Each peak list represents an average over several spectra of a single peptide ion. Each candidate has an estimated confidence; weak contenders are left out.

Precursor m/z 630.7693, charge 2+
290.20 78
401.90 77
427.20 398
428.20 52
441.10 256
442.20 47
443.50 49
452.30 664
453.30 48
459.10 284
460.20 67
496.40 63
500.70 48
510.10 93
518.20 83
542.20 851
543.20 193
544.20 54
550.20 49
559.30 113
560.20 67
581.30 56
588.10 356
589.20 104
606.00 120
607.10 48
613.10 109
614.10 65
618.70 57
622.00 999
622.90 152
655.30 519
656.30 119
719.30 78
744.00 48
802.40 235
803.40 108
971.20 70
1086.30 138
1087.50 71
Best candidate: Q(-17.03)MDTFIDHDR
Probability correct: 99%
PTMs: cyclisation to pyroglutamate on Q1; Elemental formula: C53H77N15O19S; Share of listed intensity explained: 80%; Source protein: Ribonucleoside-diphosphate reductase 1 subunit alpha (nrdA, P00452); Location: 130-139
Interpreted peaks: 290.20 = y2; 401.90 = y6(2+); 427.20 = y3; 428.20 = y3 iso1; 441.10 = b4-H2O; 452.30 = y7(2+); 459.10 = b4; 460.20 = b4 iso1; 500.70 = y8-H2O(2+); 510.10 = y8(2+); 542.20 = y4; 543.20 = y4 iso1; 588.10 = b5-H2O; 622.00 = precursor-H2O(2+); 655.30 = y5; 656.30 = y5 iso1; 719.30 = b6; 802.40 = y6; 803.40 = y6 iso1; 1086.30 = b9; 1087.50 = b9 iso1

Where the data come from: Sample: Escherichia coli. These are CID spectra. Fragments were measured at unit resolution, so match them within 0.5 m/z.